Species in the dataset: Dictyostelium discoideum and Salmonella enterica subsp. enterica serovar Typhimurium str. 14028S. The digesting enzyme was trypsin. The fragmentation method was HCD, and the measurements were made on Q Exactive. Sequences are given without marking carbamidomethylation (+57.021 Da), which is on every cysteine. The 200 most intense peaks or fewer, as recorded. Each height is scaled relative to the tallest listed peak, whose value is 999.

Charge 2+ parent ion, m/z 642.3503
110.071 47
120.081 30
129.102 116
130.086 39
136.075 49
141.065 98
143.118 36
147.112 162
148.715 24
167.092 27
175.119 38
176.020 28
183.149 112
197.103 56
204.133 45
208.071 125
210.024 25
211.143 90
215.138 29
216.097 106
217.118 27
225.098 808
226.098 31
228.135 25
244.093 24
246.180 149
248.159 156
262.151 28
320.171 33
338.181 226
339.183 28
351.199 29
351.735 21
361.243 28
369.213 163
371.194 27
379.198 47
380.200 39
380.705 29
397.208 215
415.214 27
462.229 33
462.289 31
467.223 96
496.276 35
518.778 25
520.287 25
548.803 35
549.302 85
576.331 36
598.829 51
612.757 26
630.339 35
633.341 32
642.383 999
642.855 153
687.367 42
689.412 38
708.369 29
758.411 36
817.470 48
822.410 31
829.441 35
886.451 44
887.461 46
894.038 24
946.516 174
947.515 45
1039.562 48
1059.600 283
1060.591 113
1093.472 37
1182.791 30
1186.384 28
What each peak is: 147.112 is y1, 248.159 is y2, 361.243 is y3, 462.289 is y4, 576.331 is y5, 689.412 is y6, 817.470 is y7, 946.516 is y8, 1059.600 is y9, 598.829 is y10 2+, 225.098 is b2, 338.181 is b3, 467.223 is b4, 708.369 is b6, 822.410 is b7, 462.229 is b8 2+, 518.778 is b9 2+, 129.102 is y1-H2O, 130.086 is y1-NH3, 320.171 is b3-H2O, 197.103 is a2, 633.341 is precursor-H2O 2+, 215.138 is int TL, 216.097 is int NT, 228.135 is int IN, 371.194 is int LEQ, 110.071 is imm. H, 226.098 is b2 iso1, 339.183 is b3 iso1, 947.515 is y8 iso1
Top hit: SHLEQINTLTK, 0.99
PTMs: none
Precursor mass error: -1.6 ppm
Explained intensity: 46%
Source protein: Uncharacterized protein (DDB_G0291175, Q54F09)
Observed mass: 1282.686 Da